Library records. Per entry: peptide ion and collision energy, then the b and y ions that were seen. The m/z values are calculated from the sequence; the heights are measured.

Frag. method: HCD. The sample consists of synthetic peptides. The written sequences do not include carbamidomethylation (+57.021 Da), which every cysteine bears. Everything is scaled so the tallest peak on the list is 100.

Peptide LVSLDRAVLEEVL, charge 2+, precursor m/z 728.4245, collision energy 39
1225.6787 | 100 b11
1096.6361 | 79 b10
854.5094 | 55 b8
213.1598 | 50 b2
755.4410 | 41 b7
967.5935 | 37 b9
231.1703 | 34 y2
1243.6892 | 33 y11
132.1019 | 29 y1
684.4039 | 22 b6
300.1918 | 10 b3
928.5462 | 5 y8
378.2242 | 4 b7^2+
427.7584 | 3 b8^2+
1043.5731 | 3 y9
1156.6572 | 3 y10
1324.7471 | 2 b12
1342.7577 | 2 y12
528.3028 | 1 b5

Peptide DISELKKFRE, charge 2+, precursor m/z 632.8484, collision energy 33
518.7929 | 100 y8^2+
1036.5786 | 98 y8
707.4199 | 85 y5
579.3250 | 84 y4
820.5040 | 64 y6
229.1183 | 63 b2
575.3350 | 43 y9^2+
451.2299 | 39 y3
410.7556 | 26 y6^2+
949.5466 | 25 y7
316.1503 | 24 b3
148.0604 | 20 y1
445.1929 | 17 b4
559.3218 | 13 b9^2+
304.1616 | 11 y2
475.2769 | 8 y7^2+
354.2136 | 5 y5^2+
558.2770 | 3 b5
814.4669 | 3 b7
961.5353 | 2 b8

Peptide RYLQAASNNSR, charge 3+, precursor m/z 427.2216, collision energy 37
577.2689 | 100 y5
433.2558 | 81 b3
561.3143 | 79 b4
320.1717 | 50 b2
632.3515 | 44 b5
648.3060 | 33 y6
490.2368 | 31 y4
175.1190 | 25 y1
719.3431 | 22 y7
376.1939 | 21 y3
262.1510 | 13 y2
281.1608 | 7 b4^2+
703.3886 | 5 b6
360.1752 | 2 y7^2+

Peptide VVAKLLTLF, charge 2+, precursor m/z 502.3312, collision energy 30
166.0863 | 100 y1
805.5182 | 60 y7
725.4920 | 47 b7
199.1441 | 34 b2
279.1703 | 22 y2
624.4443 | 16 b6
838.5760 | 16 b8
511.3603 | 9 b5
904.5866 | 9 y8
270.1812 | 5 b3
734.4811 | 5 y6
398.2762 | 3 b4
363.2496 | 2 b7^2+

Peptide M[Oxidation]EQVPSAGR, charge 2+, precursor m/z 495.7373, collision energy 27
487.2623 | 100 y5
405.1439 | 30 b3
714.3893 | 22 y7
586.3307 | 21 y6
504.2122 | 18 b4
277.0853 | 14 b2
244.1348 | 5 y5^2+
843.4319 | 4 y8
390.2096 | 3 y4
232.1404 | 2 y2
303.1775 | 1 y3

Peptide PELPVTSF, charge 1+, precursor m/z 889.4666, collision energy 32
550.2871 | 100 y5
340.1867 | 75 b3
227.1026 | 74 b2
354.1660 | 27 y3
437.2395 | 15 b4
536.3079 | 14 b5
663.3712 | 13 y6
253.1183 | 9 y2
637.3555 | 8 b6
166.0863 | 6 y1
724.3876 | 4 b7

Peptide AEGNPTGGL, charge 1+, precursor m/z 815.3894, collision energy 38
444.2453 | 100 y5
201.0870 | 43 b2
347.1925 | 34 y4
189.1234 | 24 y2
258.1085 | 16 b3
372.1514 | 14 b4
246.1448 | 13 y3
132.1019 | 10 y1
469.2041 | 3 b5
558.2882 | 2 y6
570.2518 | 2 b6
627.2733 | 1 b7